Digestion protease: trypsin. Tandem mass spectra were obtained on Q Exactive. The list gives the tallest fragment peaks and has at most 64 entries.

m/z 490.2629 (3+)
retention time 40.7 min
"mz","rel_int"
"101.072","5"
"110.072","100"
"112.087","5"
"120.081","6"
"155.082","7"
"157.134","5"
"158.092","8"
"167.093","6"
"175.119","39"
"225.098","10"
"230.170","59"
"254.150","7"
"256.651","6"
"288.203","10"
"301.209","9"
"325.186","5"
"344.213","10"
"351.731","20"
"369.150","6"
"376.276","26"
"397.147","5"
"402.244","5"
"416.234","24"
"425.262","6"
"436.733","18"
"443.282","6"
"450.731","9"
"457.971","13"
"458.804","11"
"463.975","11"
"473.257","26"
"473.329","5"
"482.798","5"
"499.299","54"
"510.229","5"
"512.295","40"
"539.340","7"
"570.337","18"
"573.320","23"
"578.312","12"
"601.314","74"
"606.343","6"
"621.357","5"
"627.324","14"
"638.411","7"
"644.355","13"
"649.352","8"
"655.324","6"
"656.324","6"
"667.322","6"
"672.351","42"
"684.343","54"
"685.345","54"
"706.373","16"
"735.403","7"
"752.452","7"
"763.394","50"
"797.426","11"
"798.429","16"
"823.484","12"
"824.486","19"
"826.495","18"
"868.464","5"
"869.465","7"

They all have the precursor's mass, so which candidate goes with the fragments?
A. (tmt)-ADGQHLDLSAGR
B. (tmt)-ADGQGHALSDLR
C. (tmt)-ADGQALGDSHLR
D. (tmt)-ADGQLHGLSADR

C. Matched b and y ion counts: 6 for A, 7 for B, 14 for C and 6 for D.

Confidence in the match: secure
Fragment ions:
* 101.07 = immonium Q
* 110.07 = immonium H
* 112.09 = immonium R-NH3
* 158.09 = y(1)-NH3+
* 175.12 = y(1)+
* 225.10 = internal-SH
* 230.17 = whole tag
* 256.65 = y(4)++
* 288.20 = y(2)+
* 301.21 = b(1)+
* 397.15 = internal-GDSH
* 416.23 = b(2)+
* 425.26 = y(3)+
* 473.26 = b(3)+
* 512.30 = y(4)+
* 573.32 = a(4)+
* 601.31 = b(4)+
* 627.32 = y(5)+
* 644.36 = a(5)+
* 655.32 = b(5)-NH3+
* 667.32 = y(6)-NH3+
* 672.35 = b(5)+
* 684.34 = y(6)+
* 797.43 = y(7)+
* 868.46 = y(8)+